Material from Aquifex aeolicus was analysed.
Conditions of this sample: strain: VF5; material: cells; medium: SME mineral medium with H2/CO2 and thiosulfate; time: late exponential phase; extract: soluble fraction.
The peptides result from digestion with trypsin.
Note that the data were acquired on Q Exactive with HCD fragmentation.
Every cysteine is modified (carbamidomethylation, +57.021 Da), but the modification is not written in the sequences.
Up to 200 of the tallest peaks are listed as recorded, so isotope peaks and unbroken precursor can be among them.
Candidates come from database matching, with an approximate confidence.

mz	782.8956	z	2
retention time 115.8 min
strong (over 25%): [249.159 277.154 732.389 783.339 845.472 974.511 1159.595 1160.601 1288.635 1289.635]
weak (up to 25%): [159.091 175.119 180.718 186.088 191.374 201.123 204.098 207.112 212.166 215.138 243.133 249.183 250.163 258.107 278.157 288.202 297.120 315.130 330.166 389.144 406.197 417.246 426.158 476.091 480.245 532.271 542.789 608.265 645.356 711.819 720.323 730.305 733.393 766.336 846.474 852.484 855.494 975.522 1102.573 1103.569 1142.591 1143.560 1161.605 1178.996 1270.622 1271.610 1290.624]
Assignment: YLEGQEISIDELR (0.99)
PTMs: none
Theoretical neutral mass: 1563.7781 Da
Precursor error: -0.9 ppm
Matched intensity: 82%
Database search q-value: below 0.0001
Protein's organism: Aquifex aeolicus
Residues the ladder does not order: Y1-L2
Ions assigned: 175.119 (y1), 186.088 (internal-GQ), 201.123 (internal-IS), 215.138 (internal-LE-CO), 243.133 (internal-LE), 249.159 (a2), 250.163 (a2 isotope), 258.107 (internal-QE), 277.154 (b2), 278.157 (b2 isotope), 288.202 (y2), 297.120 (internal-EGQ-H2O), 315.130 (internal-EGQ), 330.166 (internal-EIS), 406.197 (b3), 417.246 (y3), 532.271 (y4), 542.789 (y9-H2O++), 645.356 (y5), 720.323 (b6), 732.389 (y6), 733.393 (y6 isotope), 845.472 (y7), 846.474 (y7 isotope), 974.511 (y8), 975.522 (y8 isotope), 1102.573 (y9), 1103.569 (y9 isotope), 1159.595 (y10), 1160.601 (y10 isotope), 1161.605 (y10 2nd isotope), 1270.622 (y11-H2O), 1271.610 (y11-NH3), 1288.635 (y11), 1289.635 (y11 isotope)